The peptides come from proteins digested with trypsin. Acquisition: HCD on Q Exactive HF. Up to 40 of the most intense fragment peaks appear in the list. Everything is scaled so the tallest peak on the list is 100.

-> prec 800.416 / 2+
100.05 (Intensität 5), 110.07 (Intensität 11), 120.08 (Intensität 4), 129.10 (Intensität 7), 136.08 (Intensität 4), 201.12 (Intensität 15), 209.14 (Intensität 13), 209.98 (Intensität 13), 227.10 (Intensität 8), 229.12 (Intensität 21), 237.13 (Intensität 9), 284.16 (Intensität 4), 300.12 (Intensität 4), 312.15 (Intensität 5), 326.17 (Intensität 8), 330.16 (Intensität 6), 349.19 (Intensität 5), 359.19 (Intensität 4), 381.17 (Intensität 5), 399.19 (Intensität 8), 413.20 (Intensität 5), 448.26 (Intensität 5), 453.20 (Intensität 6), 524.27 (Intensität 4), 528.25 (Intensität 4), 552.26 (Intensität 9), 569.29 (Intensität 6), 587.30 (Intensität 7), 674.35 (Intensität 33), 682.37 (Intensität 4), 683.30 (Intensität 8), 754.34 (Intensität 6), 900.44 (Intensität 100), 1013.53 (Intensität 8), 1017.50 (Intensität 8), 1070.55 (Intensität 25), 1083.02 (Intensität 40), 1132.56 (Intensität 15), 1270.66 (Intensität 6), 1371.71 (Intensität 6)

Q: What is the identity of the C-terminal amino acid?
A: K, that is, lysine.

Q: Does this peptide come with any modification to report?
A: Nope.

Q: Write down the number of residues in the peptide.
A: Number of residues: 15.

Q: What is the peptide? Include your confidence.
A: VETSLGIPEPEVMAK
Confidence in the match: secure

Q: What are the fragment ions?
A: 900.44 y8+, 674.35 y6+, 1070.55 y10+, 229.12 b2+, 201.12 a2+, 552.26 int. PEPEV, 227.10 int. PE, 399.19 b4-H2O+, 1013.53 y9+, 326.17 int. PEV, 683.30 int. PEPEVM, 587.30 b6+, 129.10 y1-H2O+, 453.20 int. PEPE, 1270.66 y12+, 1371.71 y13+, 330.16 b3+, 569.29 b6-H2O+, 349.19 y3+, 448.26 y4+, 312.15 b3-H2O+, 359.19 int. TSLG, 528.25 int. PEVMA, 682.37 b7-H2O+